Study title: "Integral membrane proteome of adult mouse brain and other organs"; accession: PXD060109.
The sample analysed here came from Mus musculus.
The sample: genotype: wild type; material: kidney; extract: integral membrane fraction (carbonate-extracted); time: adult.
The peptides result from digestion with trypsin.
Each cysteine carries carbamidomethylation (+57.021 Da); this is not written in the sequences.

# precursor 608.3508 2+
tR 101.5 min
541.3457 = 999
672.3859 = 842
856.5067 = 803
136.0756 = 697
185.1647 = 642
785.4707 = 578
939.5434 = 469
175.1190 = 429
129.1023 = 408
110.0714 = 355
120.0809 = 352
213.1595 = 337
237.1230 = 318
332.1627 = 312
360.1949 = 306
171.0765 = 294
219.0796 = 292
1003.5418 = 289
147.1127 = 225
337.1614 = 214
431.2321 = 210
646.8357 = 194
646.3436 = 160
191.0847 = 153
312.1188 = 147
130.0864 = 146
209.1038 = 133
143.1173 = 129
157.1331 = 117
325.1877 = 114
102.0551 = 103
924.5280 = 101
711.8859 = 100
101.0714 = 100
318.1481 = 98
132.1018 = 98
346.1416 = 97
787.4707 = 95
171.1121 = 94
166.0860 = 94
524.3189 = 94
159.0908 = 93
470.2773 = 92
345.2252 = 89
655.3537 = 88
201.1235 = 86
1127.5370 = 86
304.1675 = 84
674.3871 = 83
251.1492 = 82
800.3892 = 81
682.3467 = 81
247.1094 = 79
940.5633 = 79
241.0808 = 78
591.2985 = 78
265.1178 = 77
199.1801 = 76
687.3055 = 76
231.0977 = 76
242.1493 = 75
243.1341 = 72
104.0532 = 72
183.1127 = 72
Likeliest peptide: LVM(+15.99)ALMPVGLR
Probability correct: 99%
Monoisotopic mass: 1214.6879 Da
Mass error: -0.7 ppm
Backbone bonds with an ion: 7 of 10
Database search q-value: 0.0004
Protein match: Sodium/glucose cotransporter 4 (Slc5a9, Q8VDT1)
Position in protein: 369-379
Neutral mass: 1214.687 Da
Order not shown by the fragments: L1-V2, P7-V8, G9-L10
Peak identities: 104.0532 (imm M); 143.1173 (internal GL-CO); 171.1121 (internal GL); 175.1190 (y1); 185.1647 (a2); 191.0847 (internal M(+15.99)A-CO); 213.1595 (b2); 219.0796 (internal M(+15.99)A); 247.1094 (internal VM(+15.99)); 318.1481 (internal VM(+15.99)A); 332.1627 (internal M(+15.99)AL); 345.2252 (y3); 360.1949 (b3); 431.2321 (b4); 524.3189 (y5-NH3); 541.3457 (y5); 655.3537 (y6-NH3); 672.3859 (y6); 785.4707 (y7); 856.5067 (y8); 939.5434 (y9-CH4SO); 1003.5418 (y9)